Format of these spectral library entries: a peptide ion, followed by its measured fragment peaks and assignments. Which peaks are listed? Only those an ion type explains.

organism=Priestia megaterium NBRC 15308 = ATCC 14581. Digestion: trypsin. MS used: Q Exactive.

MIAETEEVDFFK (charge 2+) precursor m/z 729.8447
102.055	4	imm. E
104.053	20	imm. M
120.081	15	imm. F
129.102	11	y1-18
130.086	8	y1-17
147.113	6	y1
173.092	6	internal AE-28
201.088	6	internal AE
203.102	2	internal ET-28
213.087	5	internal ET-18
217.137	100	a2
231.098	5	internal ET
245.132	20	b2
294.180	7	y2
316.168	5	b3
441.250	7	y3
556.275	8	y4
655.343	4	y5
784.380	4	y6
913.422	3	y7
1014.477	4	y8
1214.554	5	y10
Estimated confidence: 99%

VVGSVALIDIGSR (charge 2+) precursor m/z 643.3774
158.092	5	y1-17
171.149	100	a2
175.119	14	y1
199.144	42	b2
226.118	20	internal VGS-18
244.129	10	internal VGS
319.173	8	y3
325.186	18	b4-18
343.197	6	b4
432.256	64	y4
547.284	12	y5
660.365	15	y6
773.449	17	y7
844.488	27	y8
1087.600	10	y11
Estimated confidence: 99%

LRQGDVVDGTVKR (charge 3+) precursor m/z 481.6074
175.119	31	y1
183.113	6	internal TV-18
201.123	11	internal TV
215.102	3	internal DV
252.167	2	y4^2
253.165	9	b2-17
270.191	4	b2
286.186	2	y2-17
301.114	3	internal QGD
303.214	6	y2
338.195	5	y6^2
402.281	10	y3
503.330	3	y4
542.339	19	y5-18
543.325	4	y5-17
553.275	2	b5-17
560.351	44	y5
570.298	100	b5
641.372	13	a6
657.362	8	y6-18
669.367	39	b6
675.377	31	y6
768.434	2	b7
774.443	3	y7
883.458	3	b8
Estimated confidence: 99%

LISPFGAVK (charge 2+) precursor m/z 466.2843
70.066	8	imm. P
72.082	4	imm. V
84.081	3	imm. K-17
86.097	100	imm. L/I
120.081	7	imm. F
129.102	2	y1-18
130.086	2	y1-17
147.113	2	y1
199.180	52	a2
201.123	2	internal IS
227.175	7	b2
246.180	1	y2
302.150	1	internal PFG
373.187	1	internal PFGA
521.306	1	y5
618.359	4	y6
Estimated confidence: 99%